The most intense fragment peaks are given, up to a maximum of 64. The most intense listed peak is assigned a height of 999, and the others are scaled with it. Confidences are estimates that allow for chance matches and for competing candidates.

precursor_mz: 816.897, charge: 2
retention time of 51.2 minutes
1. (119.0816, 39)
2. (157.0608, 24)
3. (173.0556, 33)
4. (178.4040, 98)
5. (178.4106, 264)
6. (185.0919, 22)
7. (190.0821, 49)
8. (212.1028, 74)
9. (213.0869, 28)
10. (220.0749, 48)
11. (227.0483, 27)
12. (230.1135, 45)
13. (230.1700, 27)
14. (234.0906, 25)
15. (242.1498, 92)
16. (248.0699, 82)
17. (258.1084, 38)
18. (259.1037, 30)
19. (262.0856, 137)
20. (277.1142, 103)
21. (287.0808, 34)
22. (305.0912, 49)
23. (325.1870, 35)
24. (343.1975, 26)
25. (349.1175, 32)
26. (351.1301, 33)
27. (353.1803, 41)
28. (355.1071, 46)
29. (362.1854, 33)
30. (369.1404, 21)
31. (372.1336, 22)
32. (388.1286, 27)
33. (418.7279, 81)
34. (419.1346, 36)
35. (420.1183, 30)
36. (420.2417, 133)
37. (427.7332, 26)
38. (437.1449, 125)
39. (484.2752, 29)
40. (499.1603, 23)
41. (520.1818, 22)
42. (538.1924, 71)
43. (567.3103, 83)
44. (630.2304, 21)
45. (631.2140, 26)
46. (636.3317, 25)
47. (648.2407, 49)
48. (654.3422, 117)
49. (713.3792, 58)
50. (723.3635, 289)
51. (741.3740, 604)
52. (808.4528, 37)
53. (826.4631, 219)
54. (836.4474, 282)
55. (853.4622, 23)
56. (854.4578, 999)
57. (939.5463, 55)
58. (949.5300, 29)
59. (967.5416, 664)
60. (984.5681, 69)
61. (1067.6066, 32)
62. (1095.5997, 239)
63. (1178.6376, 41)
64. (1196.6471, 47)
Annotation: 190.0821 = y2, 277.1142 = y3, 437.1449 = y4, 538.1924 = y5, 420.2417 = b1, 567.3103 = b2, 654.3422 = b3, 741.3740 = b4, 854.4578 = b5, 967.5416 = b6, 1095.5997 = b7, 1196.6471 = b8, 173.0556 = y2-NH3, 259.1037 = y3-H2O, 419.1346 = y4-H2O, 420.1183 = y4-NH3, 520.1818 = y5-H2O, 648.2407 = y6-H2O, 636.3317 = b3-H2O, 723.3635 = b4-H2O, 836.4474 = b5-H2O, 949.5300 = b6-H2O, 1178.6376 = b8-H2O, 713.3792 = a4, 826.4631 = a5, 939.5463 = a6, 1067.6066 = a7, 212.1028 = internal QT-H2O, 220.0749 = internal C(+57.02)S-CO, 230.1135 = internal QT, 234.0906 = internal TC(+57.02)-CO, 242.1498 = internal IQ, 248.0699 = internal C(+57.02)S, 262.0856 = internal TC(+57.02), 287.0808 = internal C(+57.02)SG-H2O, 305.0912 = internal C(+57.02)SG, 325.1870 = internal IQT-H2O, 343.1975 = internal IQT, 349.1175 = internal TC(+57.02)S
Likeliest peptide: (+304.21)-DFSSIIQTC(+57.02)SGN - almost certain
PTMs: a TMTpro tag on the N-terminus and carbamidomethylation on C9 | Elemental formula: C62[13C]7H110N16[15N]2O25S | Bonds covered: 10 of 11 | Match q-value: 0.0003 | Protein: Syntaxin-12 (STX12, Q86Y82) | Residues: 21-32 | Measured neutral mass: 1631.779 Da

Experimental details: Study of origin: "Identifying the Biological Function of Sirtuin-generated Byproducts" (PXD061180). Organism: Homo sapiens. Recorded for this sample: strain: HCT116; material: cell lysate; extract: soluble fraction after 48-58 °C heat gradient; multiplexed treatments: water control, O-acetyl-ADP-ribose, ADP-ribose, nicotinamide, NAD, AMP (1 mM each). Protease for the digest: trypsin. The mass spectrometer used was Orbitrap Fusion Lumos, with HCD as the fragmentation method.